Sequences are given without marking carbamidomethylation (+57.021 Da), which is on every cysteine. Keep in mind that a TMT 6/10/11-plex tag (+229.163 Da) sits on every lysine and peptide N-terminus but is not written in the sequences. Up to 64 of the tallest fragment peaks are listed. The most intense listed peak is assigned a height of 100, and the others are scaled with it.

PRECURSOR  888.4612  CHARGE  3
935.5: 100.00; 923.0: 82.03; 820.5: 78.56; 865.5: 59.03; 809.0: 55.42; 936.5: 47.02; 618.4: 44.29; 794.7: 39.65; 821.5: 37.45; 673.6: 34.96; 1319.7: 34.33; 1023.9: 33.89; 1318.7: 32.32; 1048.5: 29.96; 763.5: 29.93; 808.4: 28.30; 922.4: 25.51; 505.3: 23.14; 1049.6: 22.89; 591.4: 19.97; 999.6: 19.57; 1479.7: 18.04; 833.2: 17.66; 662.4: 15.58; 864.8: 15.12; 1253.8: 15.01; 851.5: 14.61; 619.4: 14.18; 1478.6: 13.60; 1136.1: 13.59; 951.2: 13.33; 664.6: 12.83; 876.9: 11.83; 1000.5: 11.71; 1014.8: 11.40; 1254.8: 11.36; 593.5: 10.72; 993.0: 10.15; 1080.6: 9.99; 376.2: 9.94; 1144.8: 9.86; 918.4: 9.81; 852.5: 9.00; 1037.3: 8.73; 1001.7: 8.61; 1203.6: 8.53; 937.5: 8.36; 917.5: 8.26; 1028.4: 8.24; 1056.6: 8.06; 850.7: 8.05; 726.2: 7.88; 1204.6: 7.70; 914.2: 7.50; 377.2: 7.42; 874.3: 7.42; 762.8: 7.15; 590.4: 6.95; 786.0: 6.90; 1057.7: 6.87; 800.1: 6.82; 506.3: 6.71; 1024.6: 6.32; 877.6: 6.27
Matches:
1. FQLPGNIGFDCHLN[+0.9840]GTASQK, high
Mass error: +1.4 ppm
Share of listed intensity explained: 62%
Backbone bonds with an ion: 14 of 19
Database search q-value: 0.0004
Taxon: Homo sapiens
Order not shown by the fragments: F1-Q2, P4-I7, S18-Q19
Fragment matches: 376.2 y1 | 505.3 b2 | 506.3 b2 iso1 | 590.4 a3 | 591.4 y3 | 593.5 y9++ or y14+++ | 618.4 b3 | 619.4 b3 iso1 | 662.4 y4 | 673.6 y10++ | 763.5 y5 | 808.4 b12++ | 820.5 y6 | 821.5 y6 iso1 | 833.2 y13++ | 864.8 b13++ | 917.5 y7-H2O | 918.4 y7-NH3 | 922.4 b14++ | 935.5 y7 | 936.5 y7 iso1 | 951.2 b15++ | 999.6 b7 | 1000.5 b7 iso1 | 1023.9 y17++ | 1037.3 b17++ | 1048.5 y8 | 1049.6 y8 iso1 | 1056.6 b8 | 1057.7 b8 iso1 | 1144.8 b19++ | 1203.6 b9 | 1204.6 b9 iso1 | 1318.7 b10 | 1478.6 b11

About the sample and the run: Sampled organism(s): Homo sapiens. Experimental condition: run type: fraction series; strain: Jurkat; material: cells; health: T-cell acute lymphoblastic leukemia cell line; time: 4 hours; tmt channels: vehicle (DMSO) x3, ALV1 1 µM, ALV2 1 µM; fraction: 4. Digestion protease: trypsin. Instrument and fragmentation method: Orbitrap Fusion Lumos, CID. Low-resolution MS/MS; allow 0.5 m/z on fragment masses.